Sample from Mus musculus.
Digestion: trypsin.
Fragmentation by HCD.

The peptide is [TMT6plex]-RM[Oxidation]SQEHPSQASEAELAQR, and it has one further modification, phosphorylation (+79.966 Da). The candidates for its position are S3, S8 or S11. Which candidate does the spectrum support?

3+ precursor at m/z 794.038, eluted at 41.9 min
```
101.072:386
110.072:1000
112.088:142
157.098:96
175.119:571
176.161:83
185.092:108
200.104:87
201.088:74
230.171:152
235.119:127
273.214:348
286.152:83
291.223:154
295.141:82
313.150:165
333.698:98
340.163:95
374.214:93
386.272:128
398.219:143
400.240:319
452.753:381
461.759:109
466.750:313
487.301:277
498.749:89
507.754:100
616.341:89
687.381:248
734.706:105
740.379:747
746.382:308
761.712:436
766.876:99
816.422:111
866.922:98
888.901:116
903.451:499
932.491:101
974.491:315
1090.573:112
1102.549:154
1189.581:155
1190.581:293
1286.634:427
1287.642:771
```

The modification sits at S3, so the peptide is [TMT6plex]-RM[Oxidation]S[Phospho]QEHPSQASEAELAQR. S3 fits y11 at 1189.581 and y12 at 1286.634; the alternative, S8, fails to. ion(s): y8 at 903.451, y9 at 974.491 and y12 at 1286.634 | fits: S3 | does not fit: S11.

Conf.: firm, 99%
Labelled peaks:
101.072,Q immonium
110.072,H immonium
112.088,R-NH3 immonium
175.119,y1
230.171,intact tag
286.152,y2-NH3
295.141,internal PSQ-H2O
313.150,internal PSQ
374.214,y3
386.272,b1
487.301,y4
498.749,b6-H3PO4²⁺
616.341,y5
687.381,y6
816.422,y7
903.451,y8
974.491,y9
1102.549,y10
1189.581,y11
1286.634,y12